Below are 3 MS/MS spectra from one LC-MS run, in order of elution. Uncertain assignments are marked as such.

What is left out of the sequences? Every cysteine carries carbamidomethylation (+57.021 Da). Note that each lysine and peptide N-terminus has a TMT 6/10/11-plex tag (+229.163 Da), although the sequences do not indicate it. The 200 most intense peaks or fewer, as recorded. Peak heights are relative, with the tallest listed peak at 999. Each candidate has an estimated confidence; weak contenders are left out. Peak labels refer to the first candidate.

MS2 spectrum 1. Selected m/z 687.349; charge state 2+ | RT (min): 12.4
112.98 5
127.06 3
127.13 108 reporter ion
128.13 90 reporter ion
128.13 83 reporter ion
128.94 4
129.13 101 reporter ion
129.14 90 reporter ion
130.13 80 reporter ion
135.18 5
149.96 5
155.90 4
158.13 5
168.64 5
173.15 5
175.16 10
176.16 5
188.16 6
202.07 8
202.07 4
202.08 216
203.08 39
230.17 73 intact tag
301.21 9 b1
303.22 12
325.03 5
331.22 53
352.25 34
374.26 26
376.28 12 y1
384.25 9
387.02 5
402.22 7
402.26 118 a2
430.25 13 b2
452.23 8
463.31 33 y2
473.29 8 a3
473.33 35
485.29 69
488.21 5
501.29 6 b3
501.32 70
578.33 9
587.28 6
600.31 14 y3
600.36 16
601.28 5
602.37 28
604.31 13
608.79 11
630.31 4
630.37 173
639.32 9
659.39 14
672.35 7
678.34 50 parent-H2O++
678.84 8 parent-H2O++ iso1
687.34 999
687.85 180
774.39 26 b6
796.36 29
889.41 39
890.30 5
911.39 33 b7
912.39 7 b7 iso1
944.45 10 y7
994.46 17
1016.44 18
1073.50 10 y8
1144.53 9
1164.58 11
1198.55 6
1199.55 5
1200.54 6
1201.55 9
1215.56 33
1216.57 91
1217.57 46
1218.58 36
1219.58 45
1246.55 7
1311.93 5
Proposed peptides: {"AEAASDDSK plus a sodium ion in place of a proton (+21.982 Da), site not determined": 0.65, "none of these": 0.35}

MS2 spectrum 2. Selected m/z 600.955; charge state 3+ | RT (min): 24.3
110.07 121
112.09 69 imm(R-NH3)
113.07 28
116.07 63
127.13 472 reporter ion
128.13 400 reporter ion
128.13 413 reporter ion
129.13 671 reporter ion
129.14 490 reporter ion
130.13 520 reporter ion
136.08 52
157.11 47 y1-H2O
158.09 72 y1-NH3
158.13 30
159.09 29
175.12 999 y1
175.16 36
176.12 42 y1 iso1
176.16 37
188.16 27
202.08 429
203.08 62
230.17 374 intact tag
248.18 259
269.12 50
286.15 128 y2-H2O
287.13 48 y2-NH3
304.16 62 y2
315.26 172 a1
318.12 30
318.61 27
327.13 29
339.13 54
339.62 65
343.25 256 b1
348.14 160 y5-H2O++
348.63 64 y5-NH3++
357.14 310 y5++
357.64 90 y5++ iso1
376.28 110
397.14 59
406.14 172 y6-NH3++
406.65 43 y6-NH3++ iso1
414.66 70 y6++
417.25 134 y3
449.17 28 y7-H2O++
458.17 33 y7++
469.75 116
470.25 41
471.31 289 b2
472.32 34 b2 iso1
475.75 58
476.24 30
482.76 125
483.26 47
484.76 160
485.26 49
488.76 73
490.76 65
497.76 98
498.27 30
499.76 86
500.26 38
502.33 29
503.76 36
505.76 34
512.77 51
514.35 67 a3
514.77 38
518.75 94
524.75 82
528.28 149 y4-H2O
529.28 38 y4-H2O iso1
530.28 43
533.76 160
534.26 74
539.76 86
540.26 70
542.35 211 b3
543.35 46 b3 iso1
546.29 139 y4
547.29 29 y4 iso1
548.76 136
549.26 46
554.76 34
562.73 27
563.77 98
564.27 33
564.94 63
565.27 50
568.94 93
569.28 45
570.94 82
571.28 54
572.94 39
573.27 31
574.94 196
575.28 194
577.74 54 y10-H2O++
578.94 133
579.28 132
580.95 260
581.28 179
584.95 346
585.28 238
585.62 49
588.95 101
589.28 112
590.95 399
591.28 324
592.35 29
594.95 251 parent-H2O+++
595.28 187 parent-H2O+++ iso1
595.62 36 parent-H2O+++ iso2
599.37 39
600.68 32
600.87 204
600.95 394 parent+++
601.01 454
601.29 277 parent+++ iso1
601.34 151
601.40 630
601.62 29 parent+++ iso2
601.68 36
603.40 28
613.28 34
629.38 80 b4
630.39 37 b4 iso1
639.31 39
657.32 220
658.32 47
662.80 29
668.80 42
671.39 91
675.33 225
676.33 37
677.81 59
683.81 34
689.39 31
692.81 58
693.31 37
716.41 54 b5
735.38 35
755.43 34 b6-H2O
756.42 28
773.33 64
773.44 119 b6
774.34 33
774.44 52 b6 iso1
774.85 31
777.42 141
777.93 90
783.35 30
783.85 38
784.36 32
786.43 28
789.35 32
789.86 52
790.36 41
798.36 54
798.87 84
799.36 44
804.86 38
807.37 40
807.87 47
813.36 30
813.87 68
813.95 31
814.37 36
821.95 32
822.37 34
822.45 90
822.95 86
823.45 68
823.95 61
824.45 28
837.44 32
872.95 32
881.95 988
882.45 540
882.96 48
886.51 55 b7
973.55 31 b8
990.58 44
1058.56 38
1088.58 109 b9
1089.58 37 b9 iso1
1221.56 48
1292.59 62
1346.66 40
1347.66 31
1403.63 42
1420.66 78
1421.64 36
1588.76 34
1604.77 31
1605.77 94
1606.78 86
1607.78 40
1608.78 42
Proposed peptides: {"IQASSGLSDEEIER with a calcium ion in place of two protons (+37.947 Da); the site is not settled": 0.90}

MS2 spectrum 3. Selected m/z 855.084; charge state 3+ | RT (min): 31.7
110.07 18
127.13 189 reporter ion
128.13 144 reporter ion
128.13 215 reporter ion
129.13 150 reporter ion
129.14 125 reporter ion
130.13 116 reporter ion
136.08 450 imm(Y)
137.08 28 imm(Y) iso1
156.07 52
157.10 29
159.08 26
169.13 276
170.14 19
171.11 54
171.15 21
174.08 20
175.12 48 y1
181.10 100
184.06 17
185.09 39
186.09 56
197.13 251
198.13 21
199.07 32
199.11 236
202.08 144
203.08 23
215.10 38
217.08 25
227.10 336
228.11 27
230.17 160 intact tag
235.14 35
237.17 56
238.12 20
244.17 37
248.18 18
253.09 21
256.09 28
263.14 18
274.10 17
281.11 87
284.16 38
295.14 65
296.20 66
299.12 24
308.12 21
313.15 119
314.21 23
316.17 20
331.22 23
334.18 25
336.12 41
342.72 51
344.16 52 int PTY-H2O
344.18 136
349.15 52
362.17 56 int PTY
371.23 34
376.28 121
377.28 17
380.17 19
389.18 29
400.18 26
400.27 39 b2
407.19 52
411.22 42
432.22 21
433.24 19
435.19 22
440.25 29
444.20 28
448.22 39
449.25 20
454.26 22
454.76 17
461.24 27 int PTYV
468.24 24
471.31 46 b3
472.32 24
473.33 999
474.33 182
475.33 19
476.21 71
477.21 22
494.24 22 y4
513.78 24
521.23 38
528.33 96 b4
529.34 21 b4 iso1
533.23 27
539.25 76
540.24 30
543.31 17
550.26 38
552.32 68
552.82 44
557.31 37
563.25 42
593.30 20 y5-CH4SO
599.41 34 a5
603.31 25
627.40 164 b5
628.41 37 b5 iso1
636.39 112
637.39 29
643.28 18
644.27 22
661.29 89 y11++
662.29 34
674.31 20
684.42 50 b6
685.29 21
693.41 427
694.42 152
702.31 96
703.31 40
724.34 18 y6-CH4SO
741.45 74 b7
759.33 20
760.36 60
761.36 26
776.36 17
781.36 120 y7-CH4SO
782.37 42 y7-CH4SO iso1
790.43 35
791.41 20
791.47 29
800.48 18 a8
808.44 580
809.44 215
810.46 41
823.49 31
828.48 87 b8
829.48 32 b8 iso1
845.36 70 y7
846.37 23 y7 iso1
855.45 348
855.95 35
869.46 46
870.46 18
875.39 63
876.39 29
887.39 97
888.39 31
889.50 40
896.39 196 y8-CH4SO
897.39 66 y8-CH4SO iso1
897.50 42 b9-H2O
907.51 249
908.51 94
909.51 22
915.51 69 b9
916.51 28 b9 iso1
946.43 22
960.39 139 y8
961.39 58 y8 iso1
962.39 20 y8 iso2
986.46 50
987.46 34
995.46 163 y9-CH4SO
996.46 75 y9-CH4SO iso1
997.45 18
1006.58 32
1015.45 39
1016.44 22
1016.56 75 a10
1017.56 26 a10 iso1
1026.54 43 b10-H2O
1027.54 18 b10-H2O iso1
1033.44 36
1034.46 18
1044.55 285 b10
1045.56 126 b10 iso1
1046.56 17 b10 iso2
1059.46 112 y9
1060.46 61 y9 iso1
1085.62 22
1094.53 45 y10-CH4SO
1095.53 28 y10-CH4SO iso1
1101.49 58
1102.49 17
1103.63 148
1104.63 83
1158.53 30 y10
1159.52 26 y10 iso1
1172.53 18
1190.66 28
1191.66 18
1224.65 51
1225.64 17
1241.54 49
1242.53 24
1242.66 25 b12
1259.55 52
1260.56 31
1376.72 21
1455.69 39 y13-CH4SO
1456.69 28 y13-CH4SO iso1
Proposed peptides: {"GIAGVGGSSEPTYVVN(deam)GMYM(ox)TAR": 0.50, "GIAGVGGSSEPTYVVN(deam)GM(ox)YMTAR": 0.45}

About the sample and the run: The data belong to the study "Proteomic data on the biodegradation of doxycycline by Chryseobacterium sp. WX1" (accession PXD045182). Sample source (organism): Chryseobacterium sp. P567. A doxycycline-degrading bacterium, Chryseobacterium sp. WX1, was studied to understand the molecular basis of doxycycline degradation. Cells were grown in triplicate in degradation medium with or without doxycycline (50 mg/L) for 24 h, and proteomes were compared by TMT-labelled quantitative proteomics, with the pooled TMT sample fractionated into 14 runs. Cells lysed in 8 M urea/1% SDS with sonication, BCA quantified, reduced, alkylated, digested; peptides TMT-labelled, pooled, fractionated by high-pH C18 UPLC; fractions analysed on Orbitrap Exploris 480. Sample conditions: strain: WX1; material: cells; time: 24 h; medium: doxycycline degradation medium. The digesting enzyme was trypsin. Fragmentation was carried out by HCD, with Orbitrap Exploris 480 as the instrument.